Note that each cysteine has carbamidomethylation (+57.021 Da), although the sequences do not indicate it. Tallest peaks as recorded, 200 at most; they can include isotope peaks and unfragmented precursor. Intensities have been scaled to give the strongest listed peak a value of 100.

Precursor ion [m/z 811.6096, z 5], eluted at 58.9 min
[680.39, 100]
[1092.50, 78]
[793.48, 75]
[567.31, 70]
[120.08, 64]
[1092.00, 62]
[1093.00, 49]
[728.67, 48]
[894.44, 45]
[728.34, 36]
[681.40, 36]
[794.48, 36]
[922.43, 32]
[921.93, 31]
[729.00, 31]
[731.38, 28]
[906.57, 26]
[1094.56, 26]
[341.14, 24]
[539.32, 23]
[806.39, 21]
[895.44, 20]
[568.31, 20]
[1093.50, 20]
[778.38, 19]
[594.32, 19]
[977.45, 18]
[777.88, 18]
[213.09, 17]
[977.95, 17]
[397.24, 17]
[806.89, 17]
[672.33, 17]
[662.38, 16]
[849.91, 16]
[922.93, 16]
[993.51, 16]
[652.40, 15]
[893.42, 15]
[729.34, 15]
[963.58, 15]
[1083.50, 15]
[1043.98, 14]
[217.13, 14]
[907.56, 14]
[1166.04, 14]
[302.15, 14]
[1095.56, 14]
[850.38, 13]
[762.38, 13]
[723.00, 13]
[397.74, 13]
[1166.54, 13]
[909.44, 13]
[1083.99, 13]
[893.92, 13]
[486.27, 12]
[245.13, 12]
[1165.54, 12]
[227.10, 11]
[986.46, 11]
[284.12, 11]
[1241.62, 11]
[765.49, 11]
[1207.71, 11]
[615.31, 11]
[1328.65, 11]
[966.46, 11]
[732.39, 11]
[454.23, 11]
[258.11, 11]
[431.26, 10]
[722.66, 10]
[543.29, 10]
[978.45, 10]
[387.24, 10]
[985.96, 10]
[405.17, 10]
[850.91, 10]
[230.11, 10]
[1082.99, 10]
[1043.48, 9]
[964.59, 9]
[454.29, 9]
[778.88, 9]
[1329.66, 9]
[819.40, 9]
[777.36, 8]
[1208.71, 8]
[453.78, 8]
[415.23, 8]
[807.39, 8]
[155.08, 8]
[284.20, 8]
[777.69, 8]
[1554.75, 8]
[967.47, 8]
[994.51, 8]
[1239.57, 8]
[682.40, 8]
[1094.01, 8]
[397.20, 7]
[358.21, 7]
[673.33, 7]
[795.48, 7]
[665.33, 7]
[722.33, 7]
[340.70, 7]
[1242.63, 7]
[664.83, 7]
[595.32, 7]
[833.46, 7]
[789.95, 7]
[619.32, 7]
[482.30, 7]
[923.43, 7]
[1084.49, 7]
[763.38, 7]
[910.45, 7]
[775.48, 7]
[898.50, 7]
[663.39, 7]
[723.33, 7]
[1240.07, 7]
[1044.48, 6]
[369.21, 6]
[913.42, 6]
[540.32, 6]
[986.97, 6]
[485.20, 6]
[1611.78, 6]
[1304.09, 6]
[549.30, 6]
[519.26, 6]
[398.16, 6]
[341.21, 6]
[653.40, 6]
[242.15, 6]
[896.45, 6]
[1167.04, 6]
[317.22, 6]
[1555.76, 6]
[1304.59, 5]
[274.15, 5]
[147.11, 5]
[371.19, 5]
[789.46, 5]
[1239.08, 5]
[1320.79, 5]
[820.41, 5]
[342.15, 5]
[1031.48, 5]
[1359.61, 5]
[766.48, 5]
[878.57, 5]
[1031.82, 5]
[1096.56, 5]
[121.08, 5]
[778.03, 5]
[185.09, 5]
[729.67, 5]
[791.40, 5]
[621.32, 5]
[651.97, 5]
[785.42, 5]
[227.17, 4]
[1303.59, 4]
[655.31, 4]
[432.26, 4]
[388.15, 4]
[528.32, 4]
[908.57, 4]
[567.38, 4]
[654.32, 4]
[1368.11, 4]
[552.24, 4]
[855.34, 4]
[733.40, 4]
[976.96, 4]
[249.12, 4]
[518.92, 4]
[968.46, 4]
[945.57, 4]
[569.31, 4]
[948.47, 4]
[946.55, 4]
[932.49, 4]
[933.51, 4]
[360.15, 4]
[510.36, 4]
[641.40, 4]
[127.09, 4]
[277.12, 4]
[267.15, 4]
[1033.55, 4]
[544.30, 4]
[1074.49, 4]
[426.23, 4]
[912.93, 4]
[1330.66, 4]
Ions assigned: y1 = 147.11, y3 = 317.22, y4 = 431.26, y5 = 594.32, y6 = 731.38, y7 = 894.44, y8 = 993.51, y9 = 1094.56, y10 = 1241.62, y10(2+) = 621.32, y11 = 1328.65, y11(2+) = 664.83, y13 = 1554.75, y13(2+) = 777.88, y13(3+) = 518.92, y14 = 1611.78, y14(2+) = 806.39, y15(2+) = 849.91, y16(2+) = 893.42, y17(2+) = 921.93, y18(2+) = 985.96, y19(2+) = 1043.48, y20(2+) = 1092.00, y20(3+) = 728.34, y21(2+) = 1165.54, y21(3+) = 777.36, y23(2+) = 1303.59, b2 = 227.10, b3 = 284.12, b4 = 397.20, b5 = 454.23, b6 = 567.31, b7 = 680.39, b8 = 793.48, b9 = 906.57, b10 = 963.58, b12 = 1207.71, b13 = 1320.79, y17-H2O(2+) = 912.93, y17-NH3(2+) = 913.42, y18-H2O(2+) = 976.96, y18-NH3(2+) = 977.45, y20-H2O(2+) = 1082.99, y20-NH3(2+) = 1083.50, b6-H2O = 549.30, b7-H2O = 662.38, b10-H2O = 945.57, a4 = 369.21, a5 = 426.23, a6 = 539.32, a7 = 652.40, a8 = 765.49, a9 = 878.57, internal GP-CO = 127.09, internal GP = 155.08, internal PD-CO = 185.09, internal PD = 213.09, internal PF-CO = 217.13, internal II = 227.17, internal QE-CO = 230.11, internal LQ = 242.15, internal PF = 245.13, internal FT = 249.12, internal QE = 258.11, internal EF = 277.12, internal LGI = 284.20, internal GPF = 302.15, internal PDQ = 341.14, internal PFL = 358.21, internal FPD = 360.15, internal LQE = 371.19, internal DQGS = 388.15, internal PDQG = 398.16, internal QEF = 405.17, internal LGPF = 415.23, internal PDQGS = 485.20, internal PFLQ = 486.27, internal PFLQE = 615.31, internal PFLQEF = 762.38, imm. F = 120.08, imm. F 13C = 121.08, internal PDQ 13C = 342.15, y4 13C = 432.26, y13(3+) 13C = 519.26, a6 13C = 540.32, b6 13C = 568.31, b6 13C2 = 569.31, y5 13C = 595.32, a7 13C = 653.40, b7-H2O 13C = 663.39, y11(2+) 13C = 665.33, b7 13C = 681.40, b7 13C2 = 682.40, y20(3+) 13C = 728.67, y20(3+) 13C2 = 729.00, y20(3+) 13C3 = 729.34, y6 13C = 732.39, y6 13C2 = 733.40, internal PFLQEF 13C = 763.38, a8 13C = 766.48, y21(3+) 13C = 777.69, y21(3+) 13C2 = 778.03, y13(2+) 13C = 778.38, y13(2+) 13C2 = 778.88, b8 13C = 794.48, b8 13C2 = 795.48, y14(2+) 13C = 806.89, y14(2+) 13C2 = 807.39, y16(2+) 13C = 893.92, y7 13C = 895.44, y7 13C2 = 896.45, b9 13C = 907.56, b9 13C2 = 908.57, y17(2+) 13C = 922.43, y17(2+) 13C2 = 922.93, y17(2+) 13C3 = 923.43, b10 13C = 964.59, y18-NH3(2+) 13C = 977.95, y18-NH3(2+) 13C2 = 978.45, y18(2+) 13C = 986.46, y18(2+) 13C2 = 986.97, y8 13C = 994.51, y19(2+) 13C = 1043.98, y19(2+) 13C2 = 1044.48, y20-NH3(2+) 13C = 1083.99, y20-NH3(2+) 13C2 = 1084.49, y20(2+) 13C = 1092.50, y20(2+) 13C2 = 1093.00, y20(2+) 13C3 = 1093.50, y9 13C = 1095.56, y9 13C2 = 1096.56, y21(2+) 13C = 1166.04, y21(2+) 13C2 = 1166.54, y21(2+) 13C3 = 1167.04, b12 13C = 1208.71, y10 13C = 1242.63, y23(2+) 13C = 1304.09, y23(2+) 13C2 = 1304.59, y11 13C = 1329.66, y11 13C2 = 1330.66, y13 13C = 1555.76
Assignment: PEGLGIILLGPFLQEFFPDQGSSGPESFTVYHYNGLK
Match confidence: 0.99
Alternatives: none
PTMs: none | Protein: Ubiquitin carboxyl-terminal hydrolase MINDY-3 (MINDY3, Q9H8M7) | Measured neutral mass: 4053.012 Da | Order taken from the database: P1-E2, P11-F12, E15-F16, P25-E26, G35-L36

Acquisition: Biological source: Homo sapiens. Fragmentation was done with HCD.